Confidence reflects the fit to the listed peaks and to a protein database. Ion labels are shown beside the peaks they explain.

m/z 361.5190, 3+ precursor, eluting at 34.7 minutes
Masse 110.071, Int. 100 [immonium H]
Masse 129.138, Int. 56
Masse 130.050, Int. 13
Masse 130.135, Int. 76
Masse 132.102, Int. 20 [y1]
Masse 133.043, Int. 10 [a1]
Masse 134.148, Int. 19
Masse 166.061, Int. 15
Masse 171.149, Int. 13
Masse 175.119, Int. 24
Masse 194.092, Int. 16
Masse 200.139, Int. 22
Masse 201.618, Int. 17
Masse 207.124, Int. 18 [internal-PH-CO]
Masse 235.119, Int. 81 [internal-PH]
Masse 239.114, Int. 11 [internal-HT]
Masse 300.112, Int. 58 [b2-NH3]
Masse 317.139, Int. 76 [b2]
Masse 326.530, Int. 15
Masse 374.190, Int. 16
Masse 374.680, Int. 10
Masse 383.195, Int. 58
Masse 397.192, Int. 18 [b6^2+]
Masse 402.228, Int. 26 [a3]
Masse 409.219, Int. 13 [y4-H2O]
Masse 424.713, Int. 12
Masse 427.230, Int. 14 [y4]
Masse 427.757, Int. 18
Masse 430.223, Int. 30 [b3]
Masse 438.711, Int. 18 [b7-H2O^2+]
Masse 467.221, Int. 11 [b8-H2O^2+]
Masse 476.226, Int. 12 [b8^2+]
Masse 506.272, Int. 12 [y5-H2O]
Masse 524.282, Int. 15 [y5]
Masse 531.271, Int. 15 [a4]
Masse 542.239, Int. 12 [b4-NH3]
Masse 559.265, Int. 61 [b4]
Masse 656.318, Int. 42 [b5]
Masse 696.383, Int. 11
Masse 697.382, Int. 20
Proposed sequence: C(+57.02)RIEPHTGL
Confidence: confident
Modifications: carbamidomethylation on C1
Calculated mass: 1081.5339 Da
Share of listed intensity explained: 61%
Bond coverage: 6 of 8
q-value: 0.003
Neutral mass: 1081.535 Da
Termini: one end was not made by the enzyme
Order not shown by the fragments: C1-R2, T7-G8

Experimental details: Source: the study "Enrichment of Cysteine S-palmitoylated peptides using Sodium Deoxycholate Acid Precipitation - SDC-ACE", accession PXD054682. Organisms in this study: Acyrthosiphon pisum and Mus musculus. The sample: material: tissue membrane protein fraction (pooled TMT mix of six tissues); tmt channels: kidney, heart, brain, liver, brown adipose tissue, white adipose tissue (2 replicates each), tissue mixture; extract: SDC-ACE enriched de-palmitoylated peptides; method: TMTpro labelling, high pH RP fractionation, Orbitrap Exploris 480, HCD; fraction: high pH fraction 01. The digestion used trypsin. The spectra were recorded with HCD fragmentation.